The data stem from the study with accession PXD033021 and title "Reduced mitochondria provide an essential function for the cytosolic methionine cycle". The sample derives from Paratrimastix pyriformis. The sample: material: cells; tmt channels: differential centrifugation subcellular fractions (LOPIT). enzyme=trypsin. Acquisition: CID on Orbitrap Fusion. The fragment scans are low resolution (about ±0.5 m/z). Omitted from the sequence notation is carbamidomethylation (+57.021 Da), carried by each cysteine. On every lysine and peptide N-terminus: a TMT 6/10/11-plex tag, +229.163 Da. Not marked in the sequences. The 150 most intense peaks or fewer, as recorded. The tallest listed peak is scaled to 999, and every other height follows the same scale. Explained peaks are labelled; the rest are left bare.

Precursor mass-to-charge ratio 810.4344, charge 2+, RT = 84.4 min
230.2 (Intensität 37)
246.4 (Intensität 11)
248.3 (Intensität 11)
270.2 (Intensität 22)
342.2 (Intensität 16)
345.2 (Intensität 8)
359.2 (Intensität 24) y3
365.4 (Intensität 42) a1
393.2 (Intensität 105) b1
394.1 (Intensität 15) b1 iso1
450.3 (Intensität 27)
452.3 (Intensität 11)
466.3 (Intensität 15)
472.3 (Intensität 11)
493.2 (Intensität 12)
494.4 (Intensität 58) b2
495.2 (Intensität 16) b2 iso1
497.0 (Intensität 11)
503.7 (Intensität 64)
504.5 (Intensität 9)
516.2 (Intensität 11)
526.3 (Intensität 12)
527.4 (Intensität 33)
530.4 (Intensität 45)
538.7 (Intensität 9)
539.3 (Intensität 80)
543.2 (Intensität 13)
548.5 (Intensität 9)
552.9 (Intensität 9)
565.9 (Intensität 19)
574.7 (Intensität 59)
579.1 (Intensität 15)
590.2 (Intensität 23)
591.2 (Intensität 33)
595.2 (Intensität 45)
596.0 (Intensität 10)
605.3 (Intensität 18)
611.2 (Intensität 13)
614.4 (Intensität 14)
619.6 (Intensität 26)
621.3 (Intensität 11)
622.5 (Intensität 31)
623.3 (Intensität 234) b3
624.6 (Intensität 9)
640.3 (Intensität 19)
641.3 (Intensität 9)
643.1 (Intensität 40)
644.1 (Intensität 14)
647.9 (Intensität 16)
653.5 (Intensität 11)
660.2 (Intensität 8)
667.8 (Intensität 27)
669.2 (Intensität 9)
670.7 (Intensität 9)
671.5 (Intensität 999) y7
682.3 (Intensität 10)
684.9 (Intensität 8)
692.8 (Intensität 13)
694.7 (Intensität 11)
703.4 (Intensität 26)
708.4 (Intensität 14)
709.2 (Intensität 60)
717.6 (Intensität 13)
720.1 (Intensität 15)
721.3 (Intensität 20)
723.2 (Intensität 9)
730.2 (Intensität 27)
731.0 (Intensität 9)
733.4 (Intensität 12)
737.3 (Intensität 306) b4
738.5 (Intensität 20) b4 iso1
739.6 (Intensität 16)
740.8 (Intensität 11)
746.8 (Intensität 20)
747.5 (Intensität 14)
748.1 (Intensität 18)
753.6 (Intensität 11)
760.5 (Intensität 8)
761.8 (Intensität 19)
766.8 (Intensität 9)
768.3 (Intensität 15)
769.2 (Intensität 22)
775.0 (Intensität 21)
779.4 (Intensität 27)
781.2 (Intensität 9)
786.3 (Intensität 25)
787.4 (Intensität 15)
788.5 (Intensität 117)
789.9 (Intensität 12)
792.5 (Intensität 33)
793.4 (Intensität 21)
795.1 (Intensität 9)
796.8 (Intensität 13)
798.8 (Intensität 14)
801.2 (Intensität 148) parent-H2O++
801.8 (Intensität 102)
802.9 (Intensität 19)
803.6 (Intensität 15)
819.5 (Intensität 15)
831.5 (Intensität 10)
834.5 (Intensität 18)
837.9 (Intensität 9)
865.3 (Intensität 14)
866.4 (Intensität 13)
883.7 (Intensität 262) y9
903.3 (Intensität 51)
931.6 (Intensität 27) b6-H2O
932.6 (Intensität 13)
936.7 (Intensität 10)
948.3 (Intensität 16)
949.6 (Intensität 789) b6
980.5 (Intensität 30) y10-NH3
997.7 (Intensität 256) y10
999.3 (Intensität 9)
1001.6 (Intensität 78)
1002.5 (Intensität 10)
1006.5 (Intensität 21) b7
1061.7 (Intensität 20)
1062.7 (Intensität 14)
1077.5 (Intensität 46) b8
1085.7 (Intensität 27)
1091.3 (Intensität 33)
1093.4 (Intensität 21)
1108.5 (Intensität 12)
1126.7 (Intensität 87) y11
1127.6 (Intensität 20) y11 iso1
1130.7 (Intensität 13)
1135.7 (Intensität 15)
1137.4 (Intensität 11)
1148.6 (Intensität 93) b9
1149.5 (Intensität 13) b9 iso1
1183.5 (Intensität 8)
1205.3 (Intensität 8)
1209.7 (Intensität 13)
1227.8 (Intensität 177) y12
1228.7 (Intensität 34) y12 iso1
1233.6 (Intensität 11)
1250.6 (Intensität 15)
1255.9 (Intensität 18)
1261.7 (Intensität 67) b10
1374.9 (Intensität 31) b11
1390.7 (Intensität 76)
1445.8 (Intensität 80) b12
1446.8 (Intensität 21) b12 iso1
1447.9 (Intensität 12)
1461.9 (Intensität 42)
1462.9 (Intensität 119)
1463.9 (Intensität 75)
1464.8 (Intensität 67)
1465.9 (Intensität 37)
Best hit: YTENPDGAAILAR (confident, 99%)
Modified residues: only the fixed ones; Formula: C68[13C]4H115N18[15N]O23; Calculated monoisotopic mass: 1618.8518 Da; Mass error: +1.5 ppm; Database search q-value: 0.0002; From protein: Sperm flagellar protein 2 (PAPYR_6105, A0ABQ8UKY8); Location: 1349-1361; Measured neutral mass: 1618.854 Da